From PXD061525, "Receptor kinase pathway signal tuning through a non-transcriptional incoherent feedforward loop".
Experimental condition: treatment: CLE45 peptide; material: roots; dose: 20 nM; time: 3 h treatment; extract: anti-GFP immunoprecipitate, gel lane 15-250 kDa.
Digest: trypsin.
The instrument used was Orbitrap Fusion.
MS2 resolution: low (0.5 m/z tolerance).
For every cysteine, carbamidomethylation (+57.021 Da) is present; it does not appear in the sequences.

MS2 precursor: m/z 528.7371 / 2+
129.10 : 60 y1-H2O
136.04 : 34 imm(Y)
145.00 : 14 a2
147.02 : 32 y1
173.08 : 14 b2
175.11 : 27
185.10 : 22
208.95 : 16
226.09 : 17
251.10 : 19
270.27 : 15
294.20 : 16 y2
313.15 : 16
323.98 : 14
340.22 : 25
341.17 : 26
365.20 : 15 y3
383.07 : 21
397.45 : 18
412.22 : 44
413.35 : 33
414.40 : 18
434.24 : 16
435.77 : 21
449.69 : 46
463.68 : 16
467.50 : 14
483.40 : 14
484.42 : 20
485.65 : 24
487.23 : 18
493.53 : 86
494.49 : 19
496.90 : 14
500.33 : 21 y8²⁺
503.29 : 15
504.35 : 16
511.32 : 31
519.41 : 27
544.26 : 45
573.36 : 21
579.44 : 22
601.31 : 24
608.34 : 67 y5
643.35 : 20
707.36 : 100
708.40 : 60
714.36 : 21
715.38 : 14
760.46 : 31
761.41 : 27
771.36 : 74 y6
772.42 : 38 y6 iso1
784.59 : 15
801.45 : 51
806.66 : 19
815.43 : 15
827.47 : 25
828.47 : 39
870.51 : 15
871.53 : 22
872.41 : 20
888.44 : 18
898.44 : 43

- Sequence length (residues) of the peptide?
  Its length is 9 residues.

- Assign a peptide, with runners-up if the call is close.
  GDIYNEAM[Oxidation]K (confident)

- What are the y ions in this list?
  y1, y2, y3, y5, y6 and y8.